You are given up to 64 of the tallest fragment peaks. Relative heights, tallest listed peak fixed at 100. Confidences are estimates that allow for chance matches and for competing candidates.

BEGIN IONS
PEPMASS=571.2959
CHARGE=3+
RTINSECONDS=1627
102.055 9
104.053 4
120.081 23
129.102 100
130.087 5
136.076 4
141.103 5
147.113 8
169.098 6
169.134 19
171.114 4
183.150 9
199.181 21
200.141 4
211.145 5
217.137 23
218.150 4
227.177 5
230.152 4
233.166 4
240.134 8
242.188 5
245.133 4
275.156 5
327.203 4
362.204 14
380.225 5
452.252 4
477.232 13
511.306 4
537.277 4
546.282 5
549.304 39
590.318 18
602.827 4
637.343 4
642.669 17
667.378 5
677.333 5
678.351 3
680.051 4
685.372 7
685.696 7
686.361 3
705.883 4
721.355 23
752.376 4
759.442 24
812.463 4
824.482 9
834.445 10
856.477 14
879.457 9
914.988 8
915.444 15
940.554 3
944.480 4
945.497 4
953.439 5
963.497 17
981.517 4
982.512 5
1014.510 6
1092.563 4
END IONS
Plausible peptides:
- AKYQEGFEPLPTGFK [very strong]
PTMs: none
Elemental formula: C81H118N18O23
Precursor error: +2.4 ppm
Intensity explained: 38%
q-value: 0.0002
From protein: Acetylornithine aminotransferase (argD, Q6LY90)
Observed mass: 1710.866 Da
Residues the ladder does not order: A1-K2, Y3-G6, F7-E8, P9-L10, T12-F14
Ions assigned: 102.055 (imm E); 120.081 (imm F); 129.102 (y1-H2O); 130.087 (y1-NH3); 136.076 (imm Y); 147.113 (y1); 200.141 (b2); 275.156 (y5 2+); 380.225 (y7 2+); 452.252 (y4); 549.304 (y5); 677.333 (b6); 759.442 (y7); 953.439 (b8)
Likely interfering peptide: LLKPAAFEKGDKFIMLDGSAK/4 at m/z 570.57, with 218.150 (y2); 227.177 (b2); 362.204 (y4); 477.232 (y5); 590.318 (y6); 721.355 (y7); 834.445 (y8); 981.517 (y9)

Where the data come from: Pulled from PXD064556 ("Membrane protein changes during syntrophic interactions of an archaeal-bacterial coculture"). The study covers Nitratidesulfovibrio vulgaris str. Hildenborough and Methanococcus maripaludis S2. Sample conditions: treatment: monoculture; material: whole cells; medium: CCMA medium, anaerobic, 37 °C; time: stationary phase. Protein cleavage by trypsin. Precursors were fragmented using HCD; instrument: Orbitrap Exploris 480.